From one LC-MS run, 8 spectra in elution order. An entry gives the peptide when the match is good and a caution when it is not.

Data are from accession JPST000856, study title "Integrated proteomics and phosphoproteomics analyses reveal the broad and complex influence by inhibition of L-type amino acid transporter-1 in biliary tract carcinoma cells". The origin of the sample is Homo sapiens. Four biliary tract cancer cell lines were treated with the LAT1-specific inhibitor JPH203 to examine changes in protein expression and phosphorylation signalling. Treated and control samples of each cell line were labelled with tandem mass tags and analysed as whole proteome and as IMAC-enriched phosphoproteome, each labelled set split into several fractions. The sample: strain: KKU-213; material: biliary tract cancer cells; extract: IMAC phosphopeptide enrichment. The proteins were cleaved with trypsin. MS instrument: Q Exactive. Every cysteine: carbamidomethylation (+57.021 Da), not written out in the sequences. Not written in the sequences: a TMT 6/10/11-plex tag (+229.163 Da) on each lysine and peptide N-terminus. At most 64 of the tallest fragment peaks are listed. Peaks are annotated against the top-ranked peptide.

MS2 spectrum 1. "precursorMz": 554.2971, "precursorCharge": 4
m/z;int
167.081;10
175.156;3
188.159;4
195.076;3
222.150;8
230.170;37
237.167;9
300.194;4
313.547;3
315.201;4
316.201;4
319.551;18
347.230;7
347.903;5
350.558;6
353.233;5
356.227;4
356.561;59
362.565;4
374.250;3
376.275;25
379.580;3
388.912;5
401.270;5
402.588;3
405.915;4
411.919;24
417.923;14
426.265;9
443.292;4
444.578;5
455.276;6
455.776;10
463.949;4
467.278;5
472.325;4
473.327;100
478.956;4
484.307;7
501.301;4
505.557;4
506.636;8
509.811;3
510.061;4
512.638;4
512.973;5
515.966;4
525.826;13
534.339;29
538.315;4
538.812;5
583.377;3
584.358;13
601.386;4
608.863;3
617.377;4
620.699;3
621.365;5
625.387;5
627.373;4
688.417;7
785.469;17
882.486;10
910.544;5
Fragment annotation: 376.275 [y1], 473.327 [y2], 237.167 [y2++], 601.386 [y3], 688.417 [y4], 785.469 [y5], 443.292 [b2], 222.150 [b2++], 627.373 [b4], 583.377 [y3-H2O], 584.358 [y3-NH3], 426.265 [b2-NH3], 484.307 [b5-NH3++], 534.339 [b6-H3PO4++], 230.170 [tag ion]
Candidates, best first:
* GRPSKT(+79.97)PS(+79.97)PSQPK | highly likely, 95%
Molecular formula: C82[13C]12H161N22[15N]3O31P2
Monoisotopic mass: 2213.1579 Da
Intensity explained: 45%
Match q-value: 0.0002
Order not fixed by the main ion series: G1-R2, P3-S4, K5-S8

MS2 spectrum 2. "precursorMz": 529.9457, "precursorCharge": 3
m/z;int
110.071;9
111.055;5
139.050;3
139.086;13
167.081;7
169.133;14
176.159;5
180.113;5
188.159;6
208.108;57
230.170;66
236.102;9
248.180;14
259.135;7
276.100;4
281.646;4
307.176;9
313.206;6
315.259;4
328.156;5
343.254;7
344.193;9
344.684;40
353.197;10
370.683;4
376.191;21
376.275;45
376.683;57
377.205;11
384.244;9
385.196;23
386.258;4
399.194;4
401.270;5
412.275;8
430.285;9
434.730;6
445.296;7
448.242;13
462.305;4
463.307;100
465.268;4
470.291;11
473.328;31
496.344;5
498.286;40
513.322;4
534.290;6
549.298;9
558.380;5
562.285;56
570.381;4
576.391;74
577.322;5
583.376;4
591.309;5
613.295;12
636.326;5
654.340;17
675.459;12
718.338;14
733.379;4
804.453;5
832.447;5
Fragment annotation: 376.275 [y1], 463.307 [y2], 576.391 [y3], 675.459 [y4], 377.205 [b1], 448.242 [b2], 562.285 [b3], 445.296 [y2-H2O], 558.380 [y3-H2O], 384.244 [b2-CH4SO], 498.286 [b3-CH4SO], 718.338 [b5-H3PO4], 534.290 [a3], 230.170 [tag ion]
Candidates, best first:
* M(+15.99)ANSS(+79.97)PVLSK | more likely than not, 75%
* M(+15.99)ANS(+79.97)SPVLSK | less likely, 25%

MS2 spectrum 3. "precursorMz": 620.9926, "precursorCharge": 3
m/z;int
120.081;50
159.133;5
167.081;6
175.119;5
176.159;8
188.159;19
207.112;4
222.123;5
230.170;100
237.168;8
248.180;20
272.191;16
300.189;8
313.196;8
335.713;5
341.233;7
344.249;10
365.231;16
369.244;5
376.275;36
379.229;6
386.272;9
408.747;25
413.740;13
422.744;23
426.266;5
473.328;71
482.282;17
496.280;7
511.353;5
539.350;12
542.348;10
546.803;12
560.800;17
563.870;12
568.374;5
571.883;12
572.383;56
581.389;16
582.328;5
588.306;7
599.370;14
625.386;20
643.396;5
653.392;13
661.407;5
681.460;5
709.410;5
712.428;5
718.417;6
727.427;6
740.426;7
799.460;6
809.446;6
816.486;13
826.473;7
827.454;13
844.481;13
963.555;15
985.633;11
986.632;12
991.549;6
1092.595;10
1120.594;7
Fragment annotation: 376.275 [y1], 473.328 [y2], 237.168 [y2++], 386.272 [b1], 335.713 [b4++], 379.229 [b5++], 844.481 [b6], 422.744 [b6++], 991.549 [b7], 496.280 [b7++], 1120.594 [b8], 560.800 [b8++], 542.348 [y3-H3PO4], 643.396 [y4-H3PO4], 426.266 [b2-NH3], 539.350 [b3-NH3], 653.392 [b4-NH3], 740.426 [b5-NH3], 826.473 [b6-H2O], 827.454 [b6-NH3], 413.740 [b6-H2O++], 816.486 [a6], 963.555 [a7], 1092.595 [a8], 120.081 [immonium F], 230.170 [tag ion]
Candidates, best first:
* RGLNSSFETS(+79.97)PK | highly likely, 90%
* RGLNSSFET(+79.97)SPK | less likely, 5%
Molecular formula: C72[13C]8H132N19[15N]2O27P
Monoisotopic mass: 1859.9548 Da
Intensity explained: 54%
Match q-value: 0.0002
Order not fixed by the main ion series: G2-N4, T9-S10

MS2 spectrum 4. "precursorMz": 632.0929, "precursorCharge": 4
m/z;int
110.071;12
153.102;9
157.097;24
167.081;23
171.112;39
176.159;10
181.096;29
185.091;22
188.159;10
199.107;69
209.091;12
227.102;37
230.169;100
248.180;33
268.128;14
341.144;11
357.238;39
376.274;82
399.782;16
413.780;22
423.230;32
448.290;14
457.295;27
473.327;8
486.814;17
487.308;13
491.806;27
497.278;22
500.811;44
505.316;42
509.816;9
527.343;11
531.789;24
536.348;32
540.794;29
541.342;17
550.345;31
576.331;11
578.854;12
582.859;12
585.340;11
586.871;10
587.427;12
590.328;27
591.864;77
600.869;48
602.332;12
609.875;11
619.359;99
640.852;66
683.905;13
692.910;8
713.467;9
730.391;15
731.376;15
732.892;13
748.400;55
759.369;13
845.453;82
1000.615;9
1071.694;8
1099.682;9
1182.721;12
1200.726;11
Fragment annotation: 376.274 [y1], 505.316 [y2], 619.359 [y3], 748.400 [y4], 845.453 [y5], 423.230 [y5++], 587.427 [b1], 487.308 [y2-H2O], 602.332 [y3-NH3], 730.391 [y4-H2O], 731.376 [y4-NH3], 713.467 [b3-H3PO4], 357.238 [b3-H3PO4++], 413.780 [b4-H3PO4++], 457.295 [b5-H3PO4++], 497.278 [b5-H2O++], 1000.615 [b6-H3PO4], 500.811 [b6-H3PO4++], 540.794 [b6-H2O++], 1099.682 [b7-H3PO4], 550.345 [b7-H3PO4++], 590.328 [b7-H2O++], 1200.726 [b8-H3PO4], 600.869 [b8-H3PO4++], 640.852 [b8-H2O++], 692.910 [b10-H3PO4++], 732.892 [b10-H2O++], 157.097 [internal PS-CO], 167.081 [internal PS-H2O], 171.112 [internal TP-CO], 181.096 [internal TP-H2O], 185.091 [internal PS], 199.107 [internal TP], 209.091 [internal PE-H2O], 227.102 [internal PE], 341.144 [internal PEN], 230.169 [tag ion]
Candidates, best first:
* KGS(+79.97)LSSVTPSPTPENEK | almost certain, 99%
Molecular formula: C98[13C]12H185N23[15N]3O38P
Monoisotopic mass: 2524.3394 Da
Intensity explained: 73%
Order not fixed by the main ion series: G2-T12

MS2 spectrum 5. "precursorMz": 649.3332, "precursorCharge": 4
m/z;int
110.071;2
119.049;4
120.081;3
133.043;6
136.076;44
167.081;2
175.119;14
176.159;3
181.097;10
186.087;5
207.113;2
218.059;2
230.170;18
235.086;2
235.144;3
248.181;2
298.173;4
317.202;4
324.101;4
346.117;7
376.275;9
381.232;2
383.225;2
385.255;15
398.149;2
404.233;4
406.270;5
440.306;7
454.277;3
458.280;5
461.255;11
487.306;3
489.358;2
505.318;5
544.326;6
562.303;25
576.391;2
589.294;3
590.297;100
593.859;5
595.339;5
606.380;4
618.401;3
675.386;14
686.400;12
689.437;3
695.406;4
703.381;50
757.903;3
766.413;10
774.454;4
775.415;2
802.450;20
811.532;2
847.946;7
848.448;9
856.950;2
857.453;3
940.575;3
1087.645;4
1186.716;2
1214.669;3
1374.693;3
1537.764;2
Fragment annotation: 175.119 [y1], 385.255 [y3], 317.202 [b1], 404.233 [b2], 461.255 [b3], 590.297 [b4], 703.381 [b5], 802.450 [b6], 454.277 [y4-H3PO4], 811.532 [y5-H3PO4], 406.270 [y5-H3PO4++], 940.575 [y6-H3PO4], 1087.645 [y7-H3PO4], 544.326 [y7-H3PO4++], 1186.716 [y8-H3PO4], 593.859 [y8-H3PO4++], 686.400 [y10-H3PO4++], 766.413 [y11-H3PO4++], 847.946 [y12-H3PO4++], 562.303 [a4], 675.386 [a5], 774.454 [a6], 186.087 [internal GQ], 218.059 [internal CG], 324.101 [internal YC], 346.117 [internal CGQ], 487.306 [internal EK], 120.081 [immonium F], 133.043 [immonium C(cam)], 136.076 [immonium Y], 230.170 [tag ion], 848.448 [y12-H3PO4++ isotope]
Candidates, best first:
* SSGEIVYCGQVFEKS(+79.97)PLR | almost certain, 99%
Molecular formula: C106[13C]8H183N26[15N]2O36PS
Monoisotopic mass: 2593.3017 Da
Intensity explained: 79%
Order not fixed by the main ion series: Y7-S15, P16-L17

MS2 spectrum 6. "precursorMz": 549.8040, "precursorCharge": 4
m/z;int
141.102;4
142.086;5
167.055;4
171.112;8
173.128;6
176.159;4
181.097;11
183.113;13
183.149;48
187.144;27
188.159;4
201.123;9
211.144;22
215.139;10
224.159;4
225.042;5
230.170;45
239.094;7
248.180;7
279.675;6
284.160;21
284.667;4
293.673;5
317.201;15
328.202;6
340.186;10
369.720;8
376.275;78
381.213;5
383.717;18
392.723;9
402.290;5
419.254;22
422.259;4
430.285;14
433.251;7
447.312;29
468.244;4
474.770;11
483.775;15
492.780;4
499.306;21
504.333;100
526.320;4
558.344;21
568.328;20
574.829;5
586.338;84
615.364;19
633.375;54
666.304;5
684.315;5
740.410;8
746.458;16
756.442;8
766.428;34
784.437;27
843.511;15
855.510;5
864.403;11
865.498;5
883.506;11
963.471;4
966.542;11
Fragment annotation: 376.275 [y1], 447.312 [y2], 224.159 [y2++], 504.333 [y3], 633.375 [y4], 746.458 [y5], 843.511 [y6], 422.259 [y6++], 317.201 [b1], 430.285 [b2], 684.315 [b4], 615.364 [y4-H2O], 492.780 [y8-NH3++], 499.306 [b3-H3PO4], 586.338 [b4-H3PO4], 666.304 [b4-H2O], 784.437 [b6-H3PO4], 864.403 [b6-H2O], 883.506 [b7-H3PO4], 963.471 [b7-H2O], 402.290 [a2], 173.128 [internal TV-CO], 183.113 [internal TV-H2O], 183.149 [internal PL-CO], 187.144 [internal TL-CO], 201.123 [internal TV], 211.144 [internal PL], 215.139 [internal TL], 340.186 [internal PLE], 468.244 [internal PLEGA], 230.170 [tag ion]
Candidates, best first:
* SLS(+79.97)SPTVTLSAPLEGAK | more likely than not, 65%
* SLSS(+79.97)PTVTLSAPLEGAK | less likely, 35%

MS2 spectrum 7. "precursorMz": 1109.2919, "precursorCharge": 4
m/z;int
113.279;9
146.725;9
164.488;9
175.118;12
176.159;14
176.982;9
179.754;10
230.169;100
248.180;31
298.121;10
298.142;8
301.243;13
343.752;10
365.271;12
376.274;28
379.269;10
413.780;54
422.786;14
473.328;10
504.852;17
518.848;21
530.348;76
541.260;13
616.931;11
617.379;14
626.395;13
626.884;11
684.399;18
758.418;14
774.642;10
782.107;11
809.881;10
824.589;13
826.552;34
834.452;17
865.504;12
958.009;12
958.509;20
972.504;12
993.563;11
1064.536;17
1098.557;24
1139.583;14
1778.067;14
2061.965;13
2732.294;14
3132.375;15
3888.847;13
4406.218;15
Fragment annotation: 376.274 [y1], 530.348 [y3], 617.379 [y4], 958.009 [y13++], 343.752 [b2++], 379.269 [b3++], 1139.583 [y8-H2O], 1098.557 [y16-H3PO4++], 826.552 [b4-H3PO4], 413.780 [b4-H3PO4++], 518.848 [b6-H3PO4++], 626.395 [b8-H3PO4++], 834.452 [b12-H3PO4++], 972.504 [b14-H3PO4++], 301.243 [a1], 541.260 [internal PITND], 230.169 [tag ion], 958.509 [y13++ isotope]
Candidates, best first:
* VKAS(+79.97)PITNDGEDEFVPS(+79.97)DGLDKDEYTFSPGK | highly likely, 85%
Molecular formula: C179[13C]16H303N39[15N]4O69P2
Monoisotopic mass: 4433.1416 Da
Intensity explained: 55%
Order not fixed by the main ion series: V1-K2, S4-D18, G19-F27, P29-G30

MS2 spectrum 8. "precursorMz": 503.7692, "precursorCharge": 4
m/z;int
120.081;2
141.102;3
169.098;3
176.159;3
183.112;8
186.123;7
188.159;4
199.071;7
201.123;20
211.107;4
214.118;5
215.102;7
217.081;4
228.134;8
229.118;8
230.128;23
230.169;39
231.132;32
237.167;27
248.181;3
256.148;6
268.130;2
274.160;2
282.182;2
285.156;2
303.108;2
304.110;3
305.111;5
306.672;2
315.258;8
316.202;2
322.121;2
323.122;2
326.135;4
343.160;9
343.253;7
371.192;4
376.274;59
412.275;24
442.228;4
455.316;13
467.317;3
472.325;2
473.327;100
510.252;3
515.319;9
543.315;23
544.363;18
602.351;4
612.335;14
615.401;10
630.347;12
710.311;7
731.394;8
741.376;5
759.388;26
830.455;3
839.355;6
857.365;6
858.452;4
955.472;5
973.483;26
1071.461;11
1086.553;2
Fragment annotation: 376.274 [y1], 473.327 [y2], 237.167 [y2++], 544.363 [y3], 615.401 [y4], 343.253 [b1], 510.252 [b2], 857.365 [b5], 1071.461 [b7], 455.316 [y2-H2O], 412.275 [b2-H3PO4], 543.315 [b3-H3PO4], 630.347 [b4-H3PO4], 710.311 [b4-H2O], 759.388 [b5-H3PO4], 839.355 [b5-H2O], 858.452 [b6-H3PO4], 973.483 [b7-H3PO4], 315.258 [a1], 141.102 [internal AP-CO], 169.098 [internal AP], 186.123 [internal NV-CO], 199.071 [internal SE-H2O], 201.123 [internal EV-CO], 211.107 [internal EV-H2O], 214.118 [internal NV], 215.102 [internal VD], 217.081 [internal SE], 228.134 [internal LN], 229.118 [internal EV], 285.156 [internal NVA], 343.160 [internal DLN], 442.228 [internal VDLN], 230.169 [tag ion]
Candidates, best first:
* IS(+79.97)MSEVDLNVAAPK | almost certain, 99%
Molecular formula: C79[13C]8H149N18[15N]2O29PS
Monoisotopic mass: 2011.0467 Da
Intensity explained: 75%
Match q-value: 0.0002
Order not fixed by the main ion series: M3-E5, V6-D7, L8-V10